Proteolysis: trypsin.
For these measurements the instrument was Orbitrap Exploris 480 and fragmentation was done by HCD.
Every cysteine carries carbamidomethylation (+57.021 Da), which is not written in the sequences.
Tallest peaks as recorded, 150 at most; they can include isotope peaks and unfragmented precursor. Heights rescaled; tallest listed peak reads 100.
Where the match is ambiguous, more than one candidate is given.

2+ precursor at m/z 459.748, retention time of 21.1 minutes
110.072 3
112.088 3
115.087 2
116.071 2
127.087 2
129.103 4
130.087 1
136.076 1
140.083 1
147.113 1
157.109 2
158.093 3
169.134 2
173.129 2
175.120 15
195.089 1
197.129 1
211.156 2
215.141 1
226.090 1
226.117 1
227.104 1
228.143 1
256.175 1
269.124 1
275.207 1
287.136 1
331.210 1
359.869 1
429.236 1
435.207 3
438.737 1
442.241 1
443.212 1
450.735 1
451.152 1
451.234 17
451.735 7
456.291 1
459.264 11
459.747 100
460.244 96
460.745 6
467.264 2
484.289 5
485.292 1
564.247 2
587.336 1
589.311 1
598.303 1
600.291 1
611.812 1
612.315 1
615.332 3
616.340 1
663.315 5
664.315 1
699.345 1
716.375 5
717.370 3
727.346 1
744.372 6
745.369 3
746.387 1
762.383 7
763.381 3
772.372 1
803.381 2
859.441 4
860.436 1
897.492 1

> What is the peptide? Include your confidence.
RVVEMER, 0.99

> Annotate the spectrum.
R-NH3 immonium at 112.09, y1-H2O at 157.11, y1-NH3 at 158.09, y1 at 175.12, b2 at 256.18, y2-NH3 at 287.14, y3 at 435.21, precursor-H2O(2+) at 450.74, precursor-NH3(2+) at 451.23, precursor-NH3(2+) M+1 at 451.74, a4 at 456.29, precursor(2+) at 459.75, precursor(2+) M+1 at 460.24, precursor(2+) M+2 at 460.75, b4-NH3 at 467.26, b4 at 484.29, b4 M+1 at 485.29, y4 at 564.25, a5 at 587.34, b5-NH3 at 598.30, b5 at 615.33, b5 M+1 at 616.34, y5 at 663.32, y5 M+1 at 664.32, a6 at 716.38, b6-NH3 at 727.35, b6 at 744.37, b6 M+1 at 745.37, y6 at 762.38, y6 M+1 at 763.38

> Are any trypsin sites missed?
Missed after R1; count 1.

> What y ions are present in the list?
y1, y3, y4, y5 and y6.

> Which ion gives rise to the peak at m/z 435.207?
At m/z 435.207: y3, corresponding to the last 3 residues (MER), charge 1+.

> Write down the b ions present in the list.
b2, b4, b5 and b6.